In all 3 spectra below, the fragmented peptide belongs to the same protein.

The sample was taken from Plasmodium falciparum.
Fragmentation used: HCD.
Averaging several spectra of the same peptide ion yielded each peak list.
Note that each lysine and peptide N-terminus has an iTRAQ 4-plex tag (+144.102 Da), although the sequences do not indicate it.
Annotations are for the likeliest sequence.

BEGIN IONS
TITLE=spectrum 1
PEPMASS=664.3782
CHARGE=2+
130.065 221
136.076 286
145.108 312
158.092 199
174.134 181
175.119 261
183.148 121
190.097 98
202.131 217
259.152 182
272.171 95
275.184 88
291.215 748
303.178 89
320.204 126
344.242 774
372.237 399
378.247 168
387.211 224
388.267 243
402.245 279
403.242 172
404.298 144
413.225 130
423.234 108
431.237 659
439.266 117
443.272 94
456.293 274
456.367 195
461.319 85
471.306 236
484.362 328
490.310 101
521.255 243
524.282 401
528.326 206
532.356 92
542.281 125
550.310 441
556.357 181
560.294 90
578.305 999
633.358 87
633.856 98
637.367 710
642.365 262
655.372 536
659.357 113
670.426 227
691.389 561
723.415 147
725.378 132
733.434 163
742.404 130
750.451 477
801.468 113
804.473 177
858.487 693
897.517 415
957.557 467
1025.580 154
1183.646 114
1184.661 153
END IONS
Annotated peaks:
ion	m/z
y1	175.119
y3	423.234
y4	524.282
y5	637.367
y6	750.451
y7	897.517
y8	1025.580
b1	202.131
b2	303.178
b3	431.237
b4	578.305
b5	691.389
b6	804.473
y1-NH3	158.092
b3-H2O	413.225
b4-H2O	560.294
a1	174.134
a2	275.184
a3	403.242
a4	550.310
p-H2O++	655.372
cleaved tag	145.108
Best hit: GTQFIITTFR (prob. 99%)

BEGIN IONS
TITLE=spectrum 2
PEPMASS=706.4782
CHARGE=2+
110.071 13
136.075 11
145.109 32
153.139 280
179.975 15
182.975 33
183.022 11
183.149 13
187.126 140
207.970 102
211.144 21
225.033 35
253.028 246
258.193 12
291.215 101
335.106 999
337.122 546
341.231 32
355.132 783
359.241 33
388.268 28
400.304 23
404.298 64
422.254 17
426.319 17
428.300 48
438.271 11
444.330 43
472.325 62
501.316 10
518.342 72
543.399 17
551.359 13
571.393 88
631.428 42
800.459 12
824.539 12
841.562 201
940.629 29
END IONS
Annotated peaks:
ion	m/z
y1	291.215
y2	404.298
y3	518.342
y4	631.428
y6	841.562
y7	940.629
b1	258.193
b2	359.241
b3	472.325
b4	571.393
y3-NH3	501.316
y6-NH3	824.539
b2-H2O	341.231
a3	444.330
a4	543.399
cleaved tag	145.109
Best hit: LTIVPLLNIK (prob. 99%)

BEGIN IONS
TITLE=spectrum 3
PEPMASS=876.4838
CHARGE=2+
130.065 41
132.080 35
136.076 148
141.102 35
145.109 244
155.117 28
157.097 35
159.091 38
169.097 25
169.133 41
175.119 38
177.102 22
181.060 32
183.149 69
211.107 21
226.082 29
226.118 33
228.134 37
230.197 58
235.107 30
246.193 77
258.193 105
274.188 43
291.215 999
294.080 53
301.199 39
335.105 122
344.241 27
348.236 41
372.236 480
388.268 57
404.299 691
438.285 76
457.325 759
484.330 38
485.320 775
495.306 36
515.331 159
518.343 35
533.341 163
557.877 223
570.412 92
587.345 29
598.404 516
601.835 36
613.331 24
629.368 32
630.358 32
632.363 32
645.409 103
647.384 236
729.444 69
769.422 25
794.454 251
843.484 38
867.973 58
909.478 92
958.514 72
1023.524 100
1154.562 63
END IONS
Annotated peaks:
ion	m/z
y1	291.215
y2	404.299
y3	533.341
y4	647.384
y5	794.454
y6	909.478
y7	1023.524
y8	1154.562
b1	258.193
b2	372.236
b3	485.320
b4	598.404
b5	729.444
b6	843.484
b7	958.514
y1-NH3	274.188
y3-H2O	515.331
y4-H2O	629.368
y4-NH3	630.358
a1	230.197
a2	344.241
a3	457.325
a4	570.412
p-NH3++	867.973
internal-NI	228.134
cleaved tag	145.109
Best hit: LNILMNDFNELK (prob. 99%)

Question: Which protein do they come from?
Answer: Structural maintenance of chromosomes protein 3 homolog (PFD0685c, Q8I1U7).

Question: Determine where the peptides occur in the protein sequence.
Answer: LTIVPLLNIK (573-582), LNILMNDFNELK (964-975), GTQFIITTFR (1140-1149).

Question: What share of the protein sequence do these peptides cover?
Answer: Covered residues: 32/1193 (3%).